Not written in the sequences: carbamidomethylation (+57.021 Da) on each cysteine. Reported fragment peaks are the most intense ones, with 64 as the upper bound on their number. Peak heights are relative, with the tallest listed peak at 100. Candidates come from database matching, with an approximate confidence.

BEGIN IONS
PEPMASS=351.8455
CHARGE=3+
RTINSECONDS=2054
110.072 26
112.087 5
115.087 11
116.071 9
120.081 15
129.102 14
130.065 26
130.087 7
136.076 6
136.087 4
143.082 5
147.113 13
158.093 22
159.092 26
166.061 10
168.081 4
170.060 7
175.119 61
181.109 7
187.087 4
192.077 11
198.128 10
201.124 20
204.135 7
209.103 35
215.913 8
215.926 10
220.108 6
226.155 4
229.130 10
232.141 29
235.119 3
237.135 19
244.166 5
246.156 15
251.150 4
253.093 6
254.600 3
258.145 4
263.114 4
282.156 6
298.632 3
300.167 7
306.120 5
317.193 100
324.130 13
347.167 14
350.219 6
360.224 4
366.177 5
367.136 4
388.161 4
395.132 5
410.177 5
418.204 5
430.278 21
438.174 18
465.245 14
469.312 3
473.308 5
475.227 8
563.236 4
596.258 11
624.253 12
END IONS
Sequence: AHDNWLAAR
Probability correct: 0.99
PTMs: none; Molecular formula: C46H68N16O13; Calculated mass: 1052.5152 Da; Order taken from the database: A1-H2
Fragment annotation:
110.072	imm(H)
112.087	imm(R-NH3)
115.087	internal AA-CO
143.082	internal AA
158.093	y1-NH3
159.092	imm(W)
175.119	y1
181.109	a2
209.103	b2
229.130	y2-NH3
246.156	y2
253.093	internal HD
300.167	y3-NH3
306.120	b3-H2O
317.193	y3
324.130	b3
367.136	internal HDN
410.177	a4
430.278	y4
438.174	b4
596.258	a5
624.253	b5
Likely interfering peptide: VHIDIGADGR, 3+, precursor 351.52. Ions: y2 232.141, b2 237.135, y3 347.167, b3 350.219, y4 418.204, b4 465.245, y5 475.227

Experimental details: Monoclonal antibodies were used to immunoprecipitate their target proteins from cell culture extracts, maize or zebrafish tissue lysates. The specific bands, identified by comparison with a negative antibody control on SDS-PAGE and Western blot, were excised and analysed by LC-MS/MS to identify the antigen. Experimental condition: material: SDS-PAGE gel band of immunoprecipitate; treatment: immunoprecipitation with monoclonal antibody; extract: antibody pull-down, in-gel digest. Proteins were cut into peptides with trypsin. The spectra were recorded with HCD fragmentation.